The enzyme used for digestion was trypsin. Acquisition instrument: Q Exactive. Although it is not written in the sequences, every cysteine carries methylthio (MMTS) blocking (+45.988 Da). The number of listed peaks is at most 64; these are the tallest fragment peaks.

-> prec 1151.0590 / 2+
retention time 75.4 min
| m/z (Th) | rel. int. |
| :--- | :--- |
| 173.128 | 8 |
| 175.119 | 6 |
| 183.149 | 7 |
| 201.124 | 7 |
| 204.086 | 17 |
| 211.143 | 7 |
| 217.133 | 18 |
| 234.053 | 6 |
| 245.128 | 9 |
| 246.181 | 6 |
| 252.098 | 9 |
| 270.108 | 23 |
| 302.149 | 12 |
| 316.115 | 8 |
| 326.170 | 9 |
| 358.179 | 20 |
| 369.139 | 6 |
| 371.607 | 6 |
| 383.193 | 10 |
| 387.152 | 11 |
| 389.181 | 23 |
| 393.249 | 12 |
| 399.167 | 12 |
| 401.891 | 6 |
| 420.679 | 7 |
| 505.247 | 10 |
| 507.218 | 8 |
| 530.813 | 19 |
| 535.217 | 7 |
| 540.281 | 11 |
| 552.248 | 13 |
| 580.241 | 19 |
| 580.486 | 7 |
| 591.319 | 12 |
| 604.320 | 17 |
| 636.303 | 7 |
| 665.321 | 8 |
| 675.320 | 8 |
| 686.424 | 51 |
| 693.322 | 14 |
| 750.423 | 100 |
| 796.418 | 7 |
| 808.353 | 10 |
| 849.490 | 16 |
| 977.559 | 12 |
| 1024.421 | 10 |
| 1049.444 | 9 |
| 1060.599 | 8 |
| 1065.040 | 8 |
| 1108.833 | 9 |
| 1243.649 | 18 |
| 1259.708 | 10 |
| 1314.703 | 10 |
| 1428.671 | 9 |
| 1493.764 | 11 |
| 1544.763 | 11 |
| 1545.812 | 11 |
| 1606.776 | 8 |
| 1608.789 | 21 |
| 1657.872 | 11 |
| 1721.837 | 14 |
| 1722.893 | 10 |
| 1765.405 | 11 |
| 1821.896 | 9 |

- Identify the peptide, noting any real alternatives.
  DGPFYLDDTNSVQVPLM(+15.99)FVK (0.99)

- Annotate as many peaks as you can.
  - 246.181: y2
- 252.098: b3-18
- 270.108: b3
- 302.149: internal GPF
- 358.179: internal PLM(+15.99)
- 393.249: y3
- 399.167: b4-18
- 505.247: internal PLM(+15.99)F
- 540.281: y4
- 552.248: a5
- 580.241: b5
- 604.320: internal PLM(+15.99)FV
- 636.303: internal PFYLD
- 675.320: b6-18
- 686.424: y6-64
- 693.322: b6
- 750.423: y6
- 808.353: b7
- 849.490: y7
- 977.559: y8
- 1024.421: b9
- 1065.040: y18(2+)
- 1493.764: y13
- 1608.789: y14
- 1657.872: y15-64

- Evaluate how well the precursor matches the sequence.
  The calculated m/z comes out at 1151.0590, for an error of 0.0 ppm.

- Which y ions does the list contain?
  y2, y3, y4, y6, y7, y8, y13, y14 and y18.

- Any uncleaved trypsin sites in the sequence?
  Zero.

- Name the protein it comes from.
  Serine protease inhibitor 3/4 isoform X1 (LOC103518206, A0A3Q0JCE8), residues 163 to 182; number of other genes with the same peptide: 1.